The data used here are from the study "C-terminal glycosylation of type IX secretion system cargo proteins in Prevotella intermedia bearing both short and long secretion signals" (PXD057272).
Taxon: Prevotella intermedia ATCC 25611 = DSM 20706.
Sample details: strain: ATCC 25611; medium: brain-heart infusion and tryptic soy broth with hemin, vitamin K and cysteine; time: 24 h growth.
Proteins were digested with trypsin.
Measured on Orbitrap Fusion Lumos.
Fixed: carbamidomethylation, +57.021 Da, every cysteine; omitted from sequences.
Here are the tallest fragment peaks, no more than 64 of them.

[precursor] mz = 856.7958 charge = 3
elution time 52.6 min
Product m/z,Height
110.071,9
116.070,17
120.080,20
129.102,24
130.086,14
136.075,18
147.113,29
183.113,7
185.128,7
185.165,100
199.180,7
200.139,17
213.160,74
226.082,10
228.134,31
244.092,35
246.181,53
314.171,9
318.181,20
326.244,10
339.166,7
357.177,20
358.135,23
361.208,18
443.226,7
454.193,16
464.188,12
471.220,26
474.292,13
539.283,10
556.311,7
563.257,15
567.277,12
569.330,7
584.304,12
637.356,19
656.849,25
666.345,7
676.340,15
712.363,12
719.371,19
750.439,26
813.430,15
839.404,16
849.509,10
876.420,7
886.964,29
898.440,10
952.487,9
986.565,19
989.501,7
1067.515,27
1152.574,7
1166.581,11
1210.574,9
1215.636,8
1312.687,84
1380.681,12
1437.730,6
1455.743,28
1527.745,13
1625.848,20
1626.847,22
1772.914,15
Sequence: VILNENIFGIE(me)PNDHVLYLDVK
Probability: 90%
Monoisotopic mass: 2567.3635 Da
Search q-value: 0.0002
Taxon: Prevotella intermedia
Neutral mass: 2567.366 Da
Order not fixed by the main ion series: V1-I2, N4-E5, N6-I7, G9-I10, N13-D14
Peaks accounted for: y_1 147.113, y_2 246.181, y_3 361.208, y_4 474.292, y_5 637.356, y_6 750.439, y_7 849.509, y_8 986.565, y_10 1215.636, y_11 1312.687, y_11++ 656.849, y_12 1455.743, y_14 1625.848, y_14++ 813.430, y_15 1772.914, y_15++ 886.964, b_2 213.160, b_3 326.244, b_5 569.330, y_1-H2O 129.102, y_1-NH3 130.086, y_12-H2O 1437.730, y_12-H2O++ 719.371, b_6-NH3 666.345, a_2 185.165, internal LN-CO 200.139, internal NE-H2O 226.082, internal LN 228.134, internal NE 244.092, internal GIE(me) 314.171, internal IFG 318.181, internal LNE-H2O 339.166, internal LNE 357.177, internal NEN 358.135, internal PNDH 464.188, internal LNEN 471.220, internal PNDHV 563.257, internal PNDHVL 676.340, imm(H) 110.071, imm(F) 120.080, imm(Y) 136.075, y_14 M+1 1626.847